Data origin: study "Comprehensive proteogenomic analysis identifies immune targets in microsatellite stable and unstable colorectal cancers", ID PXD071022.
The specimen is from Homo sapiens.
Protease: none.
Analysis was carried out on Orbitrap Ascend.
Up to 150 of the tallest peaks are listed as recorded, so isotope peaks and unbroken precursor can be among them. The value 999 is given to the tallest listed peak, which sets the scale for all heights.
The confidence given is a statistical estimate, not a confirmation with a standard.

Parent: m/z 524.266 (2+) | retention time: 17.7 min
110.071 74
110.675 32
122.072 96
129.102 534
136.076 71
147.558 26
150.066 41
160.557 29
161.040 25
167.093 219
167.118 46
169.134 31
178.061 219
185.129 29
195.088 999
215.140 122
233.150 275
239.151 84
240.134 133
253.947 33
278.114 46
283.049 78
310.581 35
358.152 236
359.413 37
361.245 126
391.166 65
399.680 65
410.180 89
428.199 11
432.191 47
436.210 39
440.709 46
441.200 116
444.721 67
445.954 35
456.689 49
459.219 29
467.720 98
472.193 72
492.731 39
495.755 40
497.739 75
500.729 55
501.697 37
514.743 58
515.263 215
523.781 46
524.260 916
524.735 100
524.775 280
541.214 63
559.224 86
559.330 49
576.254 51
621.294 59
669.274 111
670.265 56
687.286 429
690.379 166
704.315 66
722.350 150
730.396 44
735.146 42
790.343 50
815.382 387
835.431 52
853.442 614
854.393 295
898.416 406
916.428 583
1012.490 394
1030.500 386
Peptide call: GHYNSQKTL [0.99]
Explained intensity: 51% | Bond coverage: 8 of 8 | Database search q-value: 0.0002 | Source protein: Protein FAM76A (FAM76A, Q8TAV0) | Position in protein: 167-175 | Organism: Homo sapiens | Neutral mass: 1046.517 Da | Order not shown by the fragments: none
Fragment annotation: 110.071 [imm(H)], 136.076 [imm(Y)], 167.093 [a2], 195.088 [b2], 215.140 [y2-18], 233.150 [y2], 278.114 [int YN], 358.152 [b3], 361.245 [y3], 399.680 [b7-17^2+], 472.193 [b4], 495.755 [y8^2+], 515.263 [prec-18^2+], 541.214 [b5-18], 559.224 [b5], 669.274 [b6-18], 670.265 [b6-17], 687.286 [b6], 690.379 [y6], 815.382 [b7], 835.431 [y7-18], 853.442 [y7], 898.416 [b8-18], 916.428 [b8]